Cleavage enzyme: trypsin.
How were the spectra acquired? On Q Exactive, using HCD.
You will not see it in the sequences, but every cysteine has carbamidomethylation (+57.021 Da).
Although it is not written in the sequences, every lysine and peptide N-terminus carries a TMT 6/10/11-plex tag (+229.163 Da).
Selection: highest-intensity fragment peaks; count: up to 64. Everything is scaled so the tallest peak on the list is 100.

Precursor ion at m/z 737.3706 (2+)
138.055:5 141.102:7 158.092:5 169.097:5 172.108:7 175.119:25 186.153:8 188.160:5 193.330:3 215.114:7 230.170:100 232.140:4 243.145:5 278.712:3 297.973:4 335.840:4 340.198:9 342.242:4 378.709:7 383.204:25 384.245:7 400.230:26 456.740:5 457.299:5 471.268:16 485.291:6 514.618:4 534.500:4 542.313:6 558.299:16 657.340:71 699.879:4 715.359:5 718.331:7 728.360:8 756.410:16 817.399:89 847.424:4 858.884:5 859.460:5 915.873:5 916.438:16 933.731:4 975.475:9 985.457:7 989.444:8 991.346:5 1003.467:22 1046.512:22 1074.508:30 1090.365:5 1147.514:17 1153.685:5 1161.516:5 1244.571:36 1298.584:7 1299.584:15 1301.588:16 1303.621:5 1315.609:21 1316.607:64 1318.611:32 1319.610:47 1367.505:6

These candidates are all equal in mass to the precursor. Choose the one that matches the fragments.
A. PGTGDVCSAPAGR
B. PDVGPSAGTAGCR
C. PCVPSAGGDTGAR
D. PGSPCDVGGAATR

It's A: PGTGDVCSAPAGR.

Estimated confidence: 99%
Peak labels: 175.119 y1 +R | 232.140 y2 +G | 400.230 y4 +PA | 471.268 y5 +A | 558.299 y6 +S | 718.331 y7 +C | 817.399 y8 +V | 989.444 y10 +GD | 1147.514 y12 +GT | 384.245 b2 +PG | 485.291 b3 +T | 542.313 b4 +G | 657.340 b5 +D | 756.410 b6 +V | 916.438 b7 +C | 1003.467 b8 +S | 1074.508 b9 +A | 158.092 y1-NH3 | 215.114 y2-NH3 | 383.204 y4-NH3 | 985.457 b8-H2O | 457.299 a3 | 975.475 a8 | 1046.512 a9 | 728.360 precursor-H2O++ | 141.102 int. AP-CO | 169.097 int. AP | 230.170 whole tag